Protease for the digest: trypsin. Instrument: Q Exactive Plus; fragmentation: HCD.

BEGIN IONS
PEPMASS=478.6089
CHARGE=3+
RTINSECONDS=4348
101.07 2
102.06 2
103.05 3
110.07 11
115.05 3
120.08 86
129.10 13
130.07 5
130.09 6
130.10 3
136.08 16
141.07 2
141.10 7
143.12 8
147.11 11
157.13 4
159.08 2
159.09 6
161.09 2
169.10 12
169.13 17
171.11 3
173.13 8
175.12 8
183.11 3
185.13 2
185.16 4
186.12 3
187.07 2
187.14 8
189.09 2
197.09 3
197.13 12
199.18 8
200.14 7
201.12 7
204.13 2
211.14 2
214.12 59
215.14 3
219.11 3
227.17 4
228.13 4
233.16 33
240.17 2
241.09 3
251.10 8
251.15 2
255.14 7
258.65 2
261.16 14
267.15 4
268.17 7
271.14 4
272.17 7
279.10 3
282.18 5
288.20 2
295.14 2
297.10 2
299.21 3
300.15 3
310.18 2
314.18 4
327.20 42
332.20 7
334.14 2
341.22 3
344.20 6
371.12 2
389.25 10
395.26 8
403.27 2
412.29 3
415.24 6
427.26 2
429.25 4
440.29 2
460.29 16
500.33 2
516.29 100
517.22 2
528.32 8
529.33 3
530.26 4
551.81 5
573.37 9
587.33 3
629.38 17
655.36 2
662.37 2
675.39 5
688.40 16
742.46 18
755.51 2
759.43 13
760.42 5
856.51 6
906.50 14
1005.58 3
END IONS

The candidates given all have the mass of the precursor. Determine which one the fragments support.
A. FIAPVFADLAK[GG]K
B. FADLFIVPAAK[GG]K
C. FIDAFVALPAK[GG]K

A
Counting the matched b and y ions gives 15 for A, 5 for B and 5 for C.

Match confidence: confident, 99%
Explained peaks:
ion	m/z
y1	147.11
y2	389.25
y3	460.29
y4	573.37
y5	688.40
y6	759.43
y7	906.50
y8	1005.58
y9++	551.81
y10++	587.33
b2	261.16
b3	332.20
b4	429.25
b5	528.32
b6	675.39
y1-H2O	129.10
y1-NH3	130.09
b3-H2O	314.18
a2	233.16
a5	500.33
APV internal	268.17
IAP internal	282.18
ADL internal	300.15
FAD internal	334.14
PVF internal	344.20
APVF internal	415.24
LAK[GG] internal	427.26
PVFAD internal	530.26
immonium F	120.08